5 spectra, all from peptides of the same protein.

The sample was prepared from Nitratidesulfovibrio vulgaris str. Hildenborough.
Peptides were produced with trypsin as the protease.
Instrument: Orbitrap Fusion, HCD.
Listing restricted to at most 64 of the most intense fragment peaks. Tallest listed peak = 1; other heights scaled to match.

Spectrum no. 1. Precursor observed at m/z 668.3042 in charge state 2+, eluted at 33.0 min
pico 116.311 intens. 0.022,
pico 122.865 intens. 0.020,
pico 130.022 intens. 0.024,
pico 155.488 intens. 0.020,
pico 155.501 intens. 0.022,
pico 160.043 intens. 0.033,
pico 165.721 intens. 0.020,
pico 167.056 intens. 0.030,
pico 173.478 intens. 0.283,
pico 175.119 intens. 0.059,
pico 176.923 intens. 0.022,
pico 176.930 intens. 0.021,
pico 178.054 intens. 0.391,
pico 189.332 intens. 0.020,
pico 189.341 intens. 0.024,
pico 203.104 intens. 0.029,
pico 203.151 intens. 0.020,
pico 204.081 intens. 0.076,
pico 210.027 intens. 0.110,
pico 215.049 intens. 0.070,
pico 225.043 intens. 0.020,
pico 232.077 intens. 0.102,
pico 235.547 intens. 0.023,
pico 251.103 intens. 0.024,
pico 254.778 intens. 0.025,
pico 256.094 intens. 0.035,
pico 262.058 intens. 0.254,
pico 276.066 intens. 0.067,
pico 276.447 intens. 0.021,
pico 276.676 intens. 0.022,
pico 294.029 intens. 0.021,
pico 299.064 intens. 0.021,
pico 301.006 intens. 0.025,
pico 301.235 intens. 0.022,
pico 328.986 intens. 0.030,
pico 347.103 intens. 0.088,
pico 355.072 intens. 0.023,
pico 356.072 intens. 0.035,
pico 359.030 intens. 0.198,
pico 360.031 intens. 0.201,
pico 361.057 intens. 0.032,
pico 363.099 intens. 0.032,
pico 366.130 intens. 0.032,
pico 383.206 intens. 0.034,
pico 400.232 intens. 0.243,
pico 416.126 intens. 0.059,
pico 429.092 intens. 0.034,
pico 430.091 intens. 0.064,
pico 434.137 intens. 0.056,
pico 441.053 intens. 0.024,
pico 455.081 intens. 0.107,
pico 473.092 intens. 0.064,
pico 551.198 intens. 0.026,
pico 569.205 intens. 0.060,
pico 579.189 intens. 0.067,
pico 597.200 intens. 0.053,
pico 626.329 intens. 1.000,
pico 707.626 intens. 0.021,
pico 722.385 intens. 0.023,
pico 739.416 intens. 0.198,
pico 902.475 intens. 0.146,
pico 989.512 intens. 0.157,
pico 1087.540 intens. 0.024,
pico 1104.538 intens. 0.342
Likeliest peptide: AC(cam)DSYIPEPQR - 99%
Peak annotations: 175.119 = y(1), 204.081 = a(2), 232.077 = b(2), 251.103 = int(SY), 276.066 = int(C(cam)D), 347.103 = b(3), 363.099 = int(C(cam)DS), 366.130 = int(DSY), 383.206 = y(3)-NH3, 400.232 = y(3), 416.126 = b(4)-H2O, 434.137 = b(4), 569.205 = a(5), 579.189 = b(5)-H2O, 597.200 = b(5), 626.329 = y(5), 722.385 = y(6)-NH3, 739.416 = y(6), 902.475 = y(7), 989.512 = y(8), 1104.538 = y(9)

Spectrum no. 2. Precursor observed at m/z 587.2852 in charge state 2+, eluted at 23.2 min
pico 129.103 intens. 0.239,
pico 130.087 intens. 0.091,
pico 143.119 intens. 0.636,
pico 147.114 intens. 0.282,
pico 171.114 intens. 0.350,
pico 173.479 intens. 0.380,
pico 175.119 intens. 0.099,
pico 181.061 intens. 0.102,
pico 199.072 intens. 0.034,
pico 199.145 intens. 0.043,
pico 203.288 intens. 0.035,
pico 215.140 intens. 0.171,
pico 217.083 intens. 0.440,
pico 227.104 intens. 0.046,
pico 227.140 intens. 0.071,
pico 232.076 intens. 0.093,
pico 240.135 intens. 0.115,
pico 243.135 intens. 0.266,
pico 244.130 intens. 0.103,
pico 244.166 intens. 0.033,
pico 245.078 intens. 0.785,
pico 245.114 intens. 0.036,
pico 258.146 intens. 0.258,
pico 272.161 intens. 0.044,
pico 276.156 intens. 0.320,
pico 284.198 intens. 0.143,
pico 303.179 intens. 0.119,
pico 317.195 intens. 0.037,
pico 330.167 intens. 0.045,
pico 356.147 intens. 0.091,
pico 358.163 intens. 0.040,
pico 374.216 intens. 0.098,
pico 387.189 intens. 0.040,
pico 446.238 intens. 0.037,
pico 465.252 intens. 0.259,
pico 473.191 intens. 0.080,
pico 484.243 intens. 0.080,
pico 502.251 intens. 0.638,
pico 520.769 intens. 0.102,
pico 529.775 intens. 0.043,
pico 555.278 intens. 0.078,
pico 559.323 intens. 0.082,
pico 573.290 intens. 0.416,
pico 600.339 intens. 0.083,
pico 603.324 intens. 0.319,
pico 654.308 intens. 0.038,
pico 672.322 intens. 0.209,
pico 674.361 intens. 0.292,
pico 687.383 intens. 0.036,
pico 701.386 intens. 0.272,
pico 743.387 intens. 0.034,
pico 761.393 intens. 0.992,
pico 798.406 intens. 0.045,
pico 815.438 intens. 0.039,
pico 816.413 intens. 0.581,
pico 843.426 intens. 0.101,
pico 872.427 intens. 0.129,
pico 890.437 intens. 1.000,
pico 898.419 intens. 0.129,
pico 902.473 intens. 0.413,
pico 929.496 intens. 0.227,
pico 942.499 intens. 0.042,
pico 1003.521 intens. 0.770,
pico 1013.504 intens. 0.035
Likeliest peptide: DEIDKAPEEK - 99%
Peak annotations: 129.103 = y(1)-H2O, 130.087 = y(1)-NH3, 147.114 = y(1), 215.140 = int(EI-CO), 217.083 = a(2), 227.104 = int(PE), 243.135 = int(EI), 244.130 = int(DK), 245.078 = b(2), 258.146 = y(2)-H2O, 276.156 = y(2), 330.167 = a(3), 356.147 = int(PEE), 358.163 = b(3), 387.189 = y(3)-H2O, 465.252 = y(8)++, 473.191 = b(4), 484.243 = y(4)-H2O, 502.251 = y(4), 520.769 = y(9)-H2O++, 529.775 = y(9)++, 555.278 = y(5)-H2O, 573.290 = y(5), 654.308 = b(6)-H2O, 672.322 = b(6), 701.386 = y(6), 798.406 = y(7)-H2O, 816.413 = y(7), 898.419 = b(8), 929.496 = y(8)

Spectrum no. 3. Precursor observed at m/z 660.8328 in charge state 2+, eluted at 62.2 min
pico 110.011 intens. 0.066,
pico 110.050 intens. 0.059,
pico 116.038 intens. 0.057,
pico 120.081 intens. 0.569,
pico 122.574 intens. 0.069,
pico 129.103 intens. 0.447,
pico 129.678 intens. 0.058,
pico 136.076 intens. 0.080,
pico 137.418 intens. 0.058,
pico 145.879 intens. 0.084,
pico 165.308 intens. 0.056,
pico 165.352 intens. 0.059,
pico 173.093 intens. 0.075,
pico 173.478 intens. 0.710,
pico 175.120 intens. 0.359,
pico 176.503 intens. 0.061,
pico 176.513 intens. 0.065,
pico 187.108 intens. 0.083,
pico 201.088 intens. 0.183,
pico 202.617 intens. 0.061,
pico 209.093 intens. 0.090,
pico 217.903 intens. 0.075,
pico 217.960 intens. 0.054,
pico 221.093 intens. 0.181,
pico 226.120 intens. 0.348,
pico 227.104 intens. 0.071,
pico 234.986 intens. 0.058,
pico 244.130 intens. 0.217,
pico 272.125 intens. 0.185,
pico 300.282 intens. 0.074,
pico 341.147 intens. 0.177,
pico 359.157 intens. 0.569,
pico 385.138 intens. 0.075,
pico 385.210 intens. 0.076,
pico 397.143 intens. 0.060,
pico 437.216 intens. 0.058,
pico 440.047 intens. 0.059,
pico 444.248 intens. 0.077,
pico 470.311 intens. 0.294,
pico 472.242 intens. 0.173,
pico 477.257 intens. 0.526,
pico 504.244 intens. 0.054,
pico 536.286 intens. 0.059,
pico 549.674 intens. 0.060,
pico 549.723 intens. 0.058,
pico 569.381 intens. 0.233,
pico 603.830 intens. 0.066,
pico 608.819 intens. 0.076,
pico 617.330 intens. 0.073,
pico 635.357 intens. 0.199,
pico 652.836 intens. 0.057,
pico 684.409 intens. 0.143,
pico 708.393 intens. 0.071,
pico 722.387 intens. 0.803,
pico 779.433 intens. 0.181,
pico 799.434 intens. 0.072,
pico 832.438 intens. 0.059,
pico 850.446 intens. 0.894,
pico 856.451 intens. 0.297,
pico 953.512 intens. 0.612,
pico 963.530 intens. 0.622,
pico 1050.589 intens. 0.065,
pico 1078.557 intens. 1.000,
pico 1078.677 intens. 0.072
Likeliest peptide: YGFPGDDVPVVR - 99%
Peak annotations: 120.081 = imm F, 136.076 = imm Y, 175.120 = y(1), 221.093 = b(2), 385.138 = int(PGDD), 470.311 = y(4), 477.257 = y(9)++, 569.381 = y(5), 684.409 = y(6), 799.434 = y(7), 856.451 = y(8), 953.512 = y(9)

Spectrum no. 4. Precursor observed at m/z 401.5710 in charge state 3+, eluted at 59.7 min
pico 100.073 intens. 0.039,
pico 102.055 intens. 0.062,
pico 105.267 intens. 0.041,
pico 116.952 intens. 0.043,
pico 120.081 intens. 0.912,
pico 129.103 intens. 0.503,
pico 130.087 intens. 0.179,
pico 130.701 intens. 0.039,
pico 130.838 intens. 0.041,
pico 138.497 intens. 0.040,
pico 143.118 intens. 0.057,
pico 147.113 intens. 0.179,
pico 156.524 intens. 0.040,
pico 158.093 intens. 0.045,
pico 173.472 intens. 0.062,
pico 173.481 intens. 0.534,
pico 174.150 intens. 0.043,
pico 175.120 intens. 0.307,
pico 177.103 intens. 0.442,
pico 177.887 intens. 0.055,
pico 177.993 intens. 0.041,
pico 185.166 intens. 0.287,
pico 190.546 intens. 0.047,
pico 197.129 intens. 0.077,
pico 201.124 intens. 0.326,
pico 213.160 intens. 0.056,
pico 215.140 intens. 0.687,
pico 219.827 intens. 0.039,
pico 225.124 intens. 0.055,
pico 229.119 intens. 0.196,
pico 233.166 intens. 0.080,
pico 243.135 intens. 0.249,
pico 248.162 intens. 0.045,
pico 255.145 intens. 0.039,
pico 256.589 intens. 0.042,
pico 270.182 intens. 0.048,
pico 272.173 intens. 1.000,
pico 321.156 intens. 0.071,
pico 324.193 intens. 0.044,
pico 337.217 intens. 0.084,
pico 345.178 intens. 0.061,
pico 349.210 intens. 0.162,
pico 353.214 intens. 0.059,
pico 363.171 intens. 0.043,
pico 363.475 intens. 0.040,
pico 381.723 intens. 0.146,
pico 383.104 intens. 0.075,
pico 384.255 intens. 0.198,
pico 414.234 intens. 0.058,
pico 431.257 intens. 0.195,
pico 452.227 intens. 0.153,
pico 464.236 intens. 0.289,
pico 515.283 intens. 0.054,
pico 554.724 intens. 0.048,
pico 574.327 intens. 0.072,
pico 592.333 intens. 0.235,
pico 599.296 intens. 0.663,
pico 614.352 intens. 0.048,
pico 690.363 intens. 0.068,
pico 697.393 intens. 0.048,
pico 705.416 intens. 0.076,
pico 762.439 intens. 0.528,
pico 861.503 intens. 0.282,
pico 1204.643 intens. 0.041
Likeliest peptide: VEIVGIKDTTK - 99%
Peak annotations: 102.055 = imm E, 129.103 = y(1)-H2O, 130.087 = y(1)-NH3, 147.113 = y(1), 201.124 = a(2), 229.119 = b(2), 248.162 = y(2), 270.182 = int(IVG), 324.193 = b(3)-H2O, 345.178 = int(KDT), 349.210 = y(3), 353.214 = y(6)++, 381.723 = y(7)++, 414.234 = int(GIKD), 431.257 = y(8)++, 464.236 = y(4), 574.327 = y(5)-H2O, 592.333 = y(5), 705.416 = y(6), 762.439 = y(7), 861.503 = y(8)

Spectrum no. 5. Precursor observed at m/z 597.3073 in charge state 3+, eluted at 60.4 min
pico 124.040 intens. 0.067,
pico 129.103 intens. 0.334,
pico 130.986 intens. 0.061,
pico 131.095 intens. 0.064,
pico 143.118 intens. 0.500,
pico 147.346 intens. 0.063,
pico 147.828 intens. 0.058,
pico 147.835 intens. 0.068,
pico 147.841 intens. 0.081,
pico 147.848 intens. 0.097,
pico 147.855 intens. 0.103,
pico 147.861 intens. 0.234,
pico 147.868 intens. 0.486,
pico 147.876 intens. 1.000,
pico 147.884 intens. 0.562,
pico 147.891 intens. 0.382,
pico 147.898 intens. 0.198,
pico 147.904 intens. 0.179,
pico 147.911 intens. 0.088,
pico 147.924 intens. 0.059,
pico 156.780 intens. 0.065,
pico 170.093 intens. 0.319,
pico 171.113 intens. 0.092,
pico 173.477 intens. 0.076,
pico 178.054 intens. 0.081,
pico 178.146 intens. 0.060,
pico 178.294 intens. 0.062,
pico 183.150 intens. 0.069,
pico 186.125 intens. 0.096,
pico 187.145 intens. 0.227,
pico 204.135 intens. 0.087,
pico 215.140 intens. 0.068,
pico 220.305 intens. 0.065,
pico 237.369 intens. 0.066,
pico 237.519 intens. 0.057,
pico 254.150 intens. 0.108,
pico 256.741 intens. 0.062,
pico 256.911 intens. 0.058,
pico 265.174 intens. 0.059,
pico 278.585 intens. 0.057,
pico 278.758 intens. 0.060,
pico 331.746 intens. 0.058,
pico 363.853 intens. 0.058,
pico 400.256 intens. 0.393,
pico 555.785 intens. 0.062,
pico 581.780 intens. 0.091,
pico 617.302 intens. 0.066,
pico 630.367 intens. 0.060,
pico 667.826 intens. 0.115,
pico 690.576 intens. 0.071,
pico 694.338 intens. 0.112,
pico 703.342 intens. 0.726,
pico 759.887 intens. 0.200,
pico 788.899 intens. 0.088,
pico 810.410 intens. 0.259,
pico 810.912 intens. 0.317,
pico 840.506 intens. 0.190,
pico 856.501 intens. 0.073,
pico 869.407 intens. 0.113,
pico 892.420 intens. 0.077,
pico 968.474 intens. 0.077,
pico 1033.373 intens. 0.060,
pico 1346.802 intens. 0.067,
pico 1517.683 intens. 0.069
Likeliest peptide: GITIATAH(cam)VEYETATR - 90%
Peak annotations: 143.118 = a(2), 171.113 = b(2), 254.150 = b(3)-H2O, 581.780 = y(9)++, 617.302 = y(10)++, 667.826 = y(11)++, 694.338 = y(12)-H2O++, 703.342 = y(12)++, 759.887 = y(13)++, 810.410 = y(14)++, 810.912 = y(14)++ isotope, 869.407 = y(7), 968.474 = y(8)

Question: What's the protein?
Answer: Elongation factor Tu (tuf, Q727D5).

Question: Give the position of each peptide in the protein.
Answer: DEIDKAPEEK (48-57), GITIATAHVEYETATR (60-75), YGFPGDDVPVVR (161-172), ACDSYIPEPQR (198-208), VEIVGIKDTTK (246-256).

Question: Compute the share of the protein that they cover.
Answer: 60 out of 397 residues (15%).